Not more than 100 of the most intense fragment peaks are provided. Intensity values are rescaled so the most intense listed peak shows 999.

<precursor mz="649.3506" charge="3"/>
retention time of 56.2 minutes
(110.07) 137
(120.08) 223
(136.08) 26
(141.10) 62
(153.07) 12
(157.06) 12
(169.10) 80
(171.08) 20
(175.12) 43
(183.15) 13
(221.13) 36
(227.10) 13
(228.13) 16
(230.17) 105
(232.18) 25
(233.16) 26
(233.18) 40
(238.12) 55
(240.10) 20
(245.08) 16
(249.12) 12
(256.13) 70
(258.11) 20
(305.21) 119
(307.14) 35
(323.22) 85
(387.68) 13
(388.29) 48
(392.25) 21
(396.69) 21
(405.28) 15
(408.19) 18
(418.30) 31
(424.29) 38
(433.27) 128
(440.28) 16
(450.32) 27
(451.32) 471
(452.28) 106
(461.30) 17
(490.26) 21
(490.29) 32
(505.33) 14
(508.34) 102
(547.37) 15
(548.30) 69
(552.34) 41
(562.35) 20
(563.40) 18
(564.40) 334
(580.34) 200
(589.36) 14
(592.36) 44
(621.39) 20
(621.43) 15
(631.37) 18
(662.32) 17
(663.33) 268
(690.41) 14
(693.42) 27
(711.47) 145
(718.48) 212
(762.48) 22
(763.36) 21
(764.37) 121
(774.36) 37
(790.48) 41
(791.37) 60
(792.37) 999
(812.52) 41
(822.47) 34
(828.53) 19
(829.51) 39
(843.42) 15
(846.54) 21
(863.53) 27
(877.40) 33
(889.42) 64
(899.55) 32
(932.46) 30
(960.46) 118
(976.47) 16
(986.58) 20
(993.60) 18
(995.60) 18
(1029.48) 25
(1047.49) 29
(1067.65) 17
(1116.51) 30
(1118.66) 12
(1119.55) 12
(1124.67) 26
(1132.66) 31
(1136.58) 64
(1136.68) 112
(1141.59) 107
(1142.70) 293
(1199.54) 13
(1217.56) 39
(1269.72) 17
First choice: [+304.2071]-QDDEPASSTFIK[+304.2071] (prob. 99%)
Modified residues: a TMTpro tag on the N-terminus and a TMTpro tag on K12
Elemental formula: C73[13C]14H138N16[15N]4O29
Precursor error: +0.5 ppm
Bond coverage: 11 of 11
Protein match: Small ribosomal subunit protein uS15m (Mrps15, Q5XI37)
Order not shown by the fragments: none
Assignments:
y1: 451.32
y2: 564.40
y3: 711.47
y4: 812.52
y5: 899.55
y6: 986.58
b1: 433.27
b2: 548.30
b3: 663.33
b4: 792.37
b5: 889.42
b6: 960.46
b7: 1047.49
b4-H2O: 774.36
b7-H2O: 1029.48
b8-H2O: 1116.51
b9-H2O: 1217.56
a1: 405.28
a4: 764.37
a6: 932.46
PA-CO internal: 141.10
PA internal: 169.10
TF-CO internal: 221.13
EP internal: 227.10
PAS-H2O internal: 238.12
DE internal: 245.08
TF internal: 249.12
PAS internal: 256.13
F immonium: 120.08
whole tag: 305.21

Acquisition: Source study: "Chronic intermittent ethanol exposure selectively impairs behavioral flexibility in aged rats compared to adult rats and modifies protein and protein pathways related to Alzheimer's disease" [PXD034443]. The sample comes from Rattus norvegicus. The sample: material: hippocampus; time: young adult (8 weeks old at start); tmt mix: ethanol gavage and water gavage rats; fraction: 18. The protein sample was treated with trypsin for digestion. The instrument in this experiment was Q Exactive HF.